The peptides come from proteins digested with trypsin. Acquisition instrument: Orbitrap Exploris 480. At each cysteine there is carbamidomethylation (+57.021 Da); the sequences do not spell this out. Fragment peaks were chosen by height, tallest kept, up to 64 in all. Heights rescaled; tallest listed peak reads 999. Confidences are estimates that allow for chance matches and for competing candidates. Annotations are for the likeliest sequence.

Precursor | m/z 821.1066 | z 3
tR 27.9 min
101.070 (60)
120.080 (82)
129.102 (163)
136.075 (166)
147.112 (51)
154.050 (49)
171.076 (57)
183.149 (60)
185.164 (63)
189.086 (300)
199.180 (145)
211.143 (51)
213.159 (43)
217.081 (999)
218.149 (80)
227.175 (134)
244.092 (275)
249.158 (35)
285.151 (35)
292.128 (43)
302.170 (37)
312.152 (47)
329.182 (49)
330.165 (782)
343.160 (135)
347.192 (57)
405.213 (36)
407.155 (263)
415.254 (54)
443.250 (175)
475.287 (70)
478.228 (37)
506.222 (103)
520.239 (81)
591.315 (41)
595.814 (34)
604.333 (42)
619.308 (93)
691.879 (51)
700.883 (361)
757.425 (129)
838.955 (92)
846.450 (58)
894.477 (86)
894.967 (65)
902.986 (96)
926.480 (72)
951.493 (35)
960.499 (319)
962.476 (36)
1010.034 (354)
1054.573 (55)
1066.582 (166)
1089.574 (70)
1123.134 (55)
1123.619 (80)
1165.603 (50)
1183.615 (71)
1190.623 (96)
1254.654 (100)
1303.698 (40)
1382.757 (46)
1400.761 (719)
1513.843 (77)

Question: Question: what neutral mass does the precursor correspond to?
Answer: Neutral mass: 2460.298 Da; formula: (m/z − 1.00728) × 3.

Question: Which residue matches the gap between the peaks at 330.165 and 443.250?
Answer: Observed difference: 113.085. Matching residue: leucine or isoleucine (L/I). Residue mass: 113.084.

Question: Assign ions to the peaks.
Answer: b(2) at 217.081; b(3) at 330.165; y(12) at 1400.761; y(12)²⁺ at 700.883; y(17)²⁺ at 1010.034; y(16)²⁺ at 960.499; a(2) at 189.086; int DQ at 244.092; int DQY at 407.155; b(4) at 443.250; imm Y at 136.075; y(18)²⁺ at 1066.582; y(1)-H2O at 129.102; int LL-CO at 199.180; int VDQ at 343.160; int LL at 227.175; y(13)²⁺ at 757.425; int VDQY at 506.222; b(11)-NH3 at 1254.654; y(15)²⁺ at 902.986; y(10) at 1190.623; y(14)²⁺ at 838.955; y(15)-NH3²⁺ at 894.477; int DQYL at 520.239; y(2) at 218.149; y(13) at 1513.843; y(9) at 1089.574; y(4) at 475.287; int LV-CO at 185.164; imm Q at 101.070; int LP-CO at 183.149; y(7) at 846.450; y(3) at 347.192; a(4) at 415.254; y(1) at 147.112; int LP at 211.143; y(12)-H2O²⁺ at 691.879; y(3)-H2O at 329.182; b(3)-H2O at 312.152; y(12)-H2O at 1382.757; int LV at 213.159; int QY at 292.128; y(5) at 604.333; y(11) at 1303.698; a(3) at 302.170; int QYL at 405.213; y(16)-H2O²⁺ at 951.493; y(10)²⁺ at 595.814

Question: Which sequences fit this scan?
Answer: {"SELLVDQYLPLTKDELEKEAK": "99%"}

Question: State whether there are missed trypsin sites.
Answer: 2, on the C-terminal side of K13 and K18.

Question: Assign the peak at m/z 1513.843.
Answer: m/z 1513.843 is y(13): the last 13 residues (LPLTKDELEKEAK), charge 1+.